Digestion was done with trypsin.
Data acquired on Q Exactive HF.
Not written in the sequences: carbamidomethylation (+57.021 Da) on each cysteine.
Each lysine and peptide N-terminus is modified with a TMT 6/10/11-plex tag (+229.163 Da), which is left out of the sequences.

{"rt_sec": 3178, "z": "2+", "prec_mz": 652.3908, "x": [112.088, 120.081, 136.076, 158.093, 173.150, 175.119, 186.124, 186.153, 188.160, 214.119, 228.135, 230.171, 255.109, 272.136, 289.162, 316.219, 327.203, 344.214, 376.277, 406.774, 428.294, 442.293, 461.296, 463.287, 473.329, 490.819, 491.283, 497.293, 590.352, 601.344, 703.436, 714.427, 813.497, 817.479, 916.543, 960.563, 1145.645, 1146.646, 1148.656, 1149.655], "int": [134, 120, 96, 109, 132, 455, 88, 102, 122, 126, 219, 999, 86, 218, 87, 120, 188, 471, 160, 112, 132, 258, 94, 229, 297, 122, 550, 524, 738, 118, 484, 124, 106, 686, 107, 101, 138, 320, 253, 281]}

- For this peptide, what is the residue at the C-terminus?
  R, arginine.

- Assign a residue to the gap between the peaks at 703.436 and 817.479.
  Here the gap is 114.043, a match for asparagine (N) with its residue mass of 114.043.

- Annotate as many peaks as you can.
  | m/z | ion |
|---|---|
| 112.088 | imm R-NH3 |
| 120.081 | imm F |
| 158.093 | y1-NH3 |
| 175.119 | y1 |
| 186.124 | internal-NV-CO |
| 214.119 | internal-NV |
| 228.135 | internal-IN |
| 230.171 | tag ion |
| 272.136 | y2-NH3 |
| 289.162 | y2 |
| 316.219 | a1 |
| 327.203 | internal-VIN |
| 344.214 | b1 |
| 463.287 | a2 |
| 491.283 | b2 |
| 590.352 | b3 |
| 601.344 | y5 |
| 703.436 | b4 |
| 714.427 | y6 |
| 813.497 | y7 |
| 817.479 | b5 |
| 916.543 | b6 |
| 960.563 | y8 |

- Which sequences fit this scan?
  {"NFVINVVNR": "secure, 99%"}

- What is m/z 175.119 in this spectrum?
  Peak at m/z 175.119, assigned y1: the last residue (R), charge 1+.

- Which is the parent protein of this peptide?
  Collagen alpha-2(VI) chain (Col6a2, Q02788), residues 651 to 659.

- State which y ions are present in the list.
  y1, y2, y5, y6, y7 and y8.

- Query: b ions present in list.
  b1, b2, b3, b4, b5 and b6.